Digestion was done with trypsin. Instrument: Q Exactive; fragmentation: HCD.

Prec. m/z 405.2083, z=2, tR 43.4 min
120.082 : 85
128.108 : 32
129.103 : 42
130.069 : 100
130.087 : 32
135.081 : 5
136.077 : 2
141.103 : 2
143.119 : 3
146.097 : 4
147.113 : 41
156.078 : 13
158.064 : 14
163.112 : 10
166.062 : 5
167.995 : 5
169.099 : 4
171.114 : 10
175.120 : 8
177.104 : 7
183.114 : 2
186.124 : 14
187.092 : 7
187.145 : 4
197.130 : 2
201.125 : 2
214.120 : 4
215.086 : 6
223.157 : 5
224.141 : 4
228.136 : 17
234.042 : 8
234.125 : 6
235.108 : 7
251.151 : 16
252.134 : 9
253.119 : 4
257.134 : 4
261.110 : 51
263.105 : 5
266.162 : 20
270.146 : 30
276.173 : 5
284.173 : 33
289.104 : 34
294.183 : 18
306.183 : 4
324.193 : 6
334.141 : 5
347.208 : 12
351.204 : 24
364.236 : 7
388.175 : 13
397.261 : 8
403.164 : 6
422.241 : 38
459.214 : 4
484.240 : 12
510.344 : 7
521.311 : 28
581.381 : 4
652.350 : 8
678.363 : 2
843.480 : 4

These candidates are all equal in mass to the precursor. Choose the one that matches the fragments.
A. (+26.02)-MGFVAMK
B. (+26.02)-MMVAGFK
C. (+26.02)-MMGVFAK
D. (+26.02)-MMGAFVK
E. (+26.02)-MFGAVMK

B: (+26.02)-MMVAGFK.

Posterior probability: 90%
Identified fragments: y1 (147.113); y2 (294.183); y3 (351.204); y4 (422.241); y5 (521.311); y6 (652.350); b1 (158.064); b2 (289.104); b3 (388.175); b4 (459.214); y1-H2O (129.103); y1-NH3 (130.087); y2-H2O (276.173); a1 (130.069); a2 (261.110); int VA-CO (143.119); int VA (171.114); int VAG (228.136); immonium F (120.082)